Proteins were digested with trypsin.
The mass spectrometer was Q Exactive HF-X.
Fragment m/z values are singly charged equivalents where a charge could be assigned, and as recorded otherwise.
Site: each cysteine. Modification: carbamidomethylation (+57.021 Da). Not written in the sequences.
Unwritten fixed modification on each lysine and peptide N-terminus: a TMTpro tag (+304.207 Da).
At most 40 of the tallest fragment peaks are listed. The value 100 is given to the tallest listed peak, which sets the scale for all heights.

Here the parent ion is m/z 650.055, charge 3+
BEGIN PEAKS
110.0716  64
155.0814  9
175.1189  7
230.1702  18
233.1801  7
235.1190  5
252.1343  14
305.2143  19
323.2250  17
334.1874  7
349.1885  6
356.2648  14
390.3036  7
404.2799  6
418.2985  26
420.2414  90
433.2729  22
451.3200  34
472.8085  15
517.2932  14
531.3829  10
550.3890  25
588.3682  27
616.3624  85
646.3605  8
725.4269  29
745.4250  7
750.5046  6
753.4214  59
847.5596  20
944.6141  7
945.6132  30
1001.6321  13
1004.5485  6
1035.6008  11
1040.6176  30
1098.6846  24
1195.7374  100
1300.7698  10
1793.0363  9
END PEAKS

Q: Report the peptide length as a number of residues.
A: The peptide is 13 residues long.

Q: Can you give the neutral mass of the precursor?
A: First m/z − 1.00728, then × 3: 1947.143 Da.

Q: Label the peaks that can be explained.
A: 110.0716 (imm H) | 155.0814 (int(PG)) | 235.1190 (int(HP)) | 252.1343 (int(PPG)) | 305.2143 (tag ion) | 334.1874 (int(PVH)) | 349.1885 (int(PPGP)) | 420.2414 (b1) | 451.3200 (y1) | 472.8085 (y6++) | 517.2932 (b2) | 550.3890 (y2) | 588.3682 (a3) | 616.3624 (b3) | 725.4269 (a4) | 750.5046 (y4) | 753.4214 (b4) | 847.5596 (y5) | 944.6141 (y6) | 1001.6321 (y7) | 1004.5485 (b7) | 1098.6846 (y8) | 1195.7374 (y9)

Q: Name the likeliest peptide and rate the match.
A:
  DPVHPPGPPTVVK (confident, 99%)

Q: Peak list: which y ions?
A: y1, y2, y4, y5, y6, y7, y8 and y9.

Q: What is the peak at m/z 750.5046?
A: m/z 750.5046: y4, the last 4 residues (TVVK), charge 1+.

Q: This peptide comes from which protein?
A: Titin (TTN, A0A9F5I8Y1), residues 27542 to 27554.

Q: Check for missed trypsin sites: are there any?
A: Missed cleavages: none.